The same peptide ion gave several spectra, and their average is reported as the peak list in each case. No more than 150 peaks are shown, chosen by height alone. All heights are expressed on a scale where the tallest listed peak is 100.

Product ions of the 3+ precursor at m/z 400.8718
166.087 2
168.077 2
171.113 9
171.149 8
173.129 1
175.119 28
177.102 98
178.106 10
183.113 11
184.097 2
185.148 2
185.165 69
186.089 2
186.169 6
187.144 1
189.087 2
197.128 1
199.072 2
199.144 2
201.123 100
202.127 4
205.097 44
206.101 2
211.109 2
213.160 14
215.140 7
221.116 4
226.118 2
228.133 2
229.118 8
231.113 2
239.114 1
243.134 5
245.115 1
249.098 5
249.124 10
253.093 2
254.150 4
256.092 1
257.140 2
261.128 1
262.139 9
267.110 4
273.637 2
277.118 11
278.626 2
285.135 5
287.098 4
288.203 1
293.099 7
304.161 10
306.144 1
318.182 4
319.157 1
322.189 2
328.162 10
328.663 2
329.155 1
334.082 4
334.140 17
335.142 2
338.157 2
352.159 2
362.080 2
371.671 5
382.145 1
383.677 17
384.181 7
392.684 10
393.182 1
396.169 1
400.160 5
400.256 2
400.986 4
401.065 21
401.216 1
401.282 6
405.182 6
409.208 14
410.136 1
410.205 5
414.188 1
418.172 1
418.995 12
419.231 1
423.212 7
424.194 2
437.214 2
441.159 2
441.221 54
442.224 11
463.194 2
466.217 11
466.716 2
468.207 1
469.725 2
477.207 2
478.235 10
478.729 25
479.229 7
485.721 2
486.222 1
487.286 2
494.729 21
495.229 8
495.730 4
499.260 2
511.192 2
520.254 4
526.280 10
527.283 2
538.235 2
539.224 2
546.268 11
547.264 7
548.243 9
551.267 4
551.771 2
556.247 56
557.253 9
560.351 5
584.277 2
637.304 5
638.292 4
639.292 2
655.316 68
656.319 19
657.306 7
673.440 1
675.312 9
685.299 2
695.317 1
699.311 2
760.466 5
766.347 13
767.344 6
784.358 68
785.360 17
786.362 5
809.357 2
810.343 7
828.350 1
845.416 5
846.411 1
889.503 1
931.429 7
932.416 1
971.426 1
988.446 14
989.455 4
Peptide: VLGFEVDHER
Match confidence: 99%
Chemical formula: C53H81N15O17; Monoisotopic mass: 1199.5935 Da; Intensity explained: 73%; Bonds covered: 9 of 9; Species: Escherichia coli; Residues the ladder does not order: none
Fragment assignments:
175.12	y1
304.16	y2
441.22	y3
221.12	y3^2+
556.25	y4
278.63	y4^2+
655.32	y5
328.16	y5^2+
784.36	y6
392.68	y6^2+
931.43	y7
466.22	y7^2+
988.45	y8
494.73	y8^2+
551.27	y9^2+
213.16	b2
423.21	y3-H2O
424.19	y3-NH3
538.24	y4-H2O
539.22	y4-NH3
637.30	y5-H2O
638.29	y5-NH3
319.16	y5-H2O^2+
766.35	y6-H2O
383.68	y6-H2O^2+
971.43	y8-NH3
485.72	y8-H2O^2+
185.17	a2
171.11	int LG
177.10	int GF-CO
201.12	int EV-CO
205.10	int GF
211.11	int EV-H2O
229.12	int EV
239.11	int HE-CO
249.10	int HE-H2O
249.12	int FE-CO
253.09	int DH
267.11	int HE
277.12	int FE
318.18	int LGF
334.14	int GFE
352.16	int VDH
178.11	int GF-CO iso1
186.17	a2 iso1
202.13	int EV-CO iso1
206.10	int GF iso1
328.66	y5^2+ iso1
335.14	int GFE iso1
384.18	y6-H2O^2+ iso1
393.18	y6^2+ iso1
442.22	y3 iso1
466.72	y7^2+ iso1
486.22	y8-H2O^2+ iso1
495.23	y8^2+ iso1
495.73	y8^2+ iso2
551.77	y9^2+ iso1
557.25	y4 iso1
639.29	y5-NH3 iso1
656.32	y5 iso1
767.34	y6-H2O iso1
785.36	y6 iso1
786.36	y6 iso2
989.46	y8 iso1

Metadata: The sample is from Escherichia coli. The fragmentation method was HCD.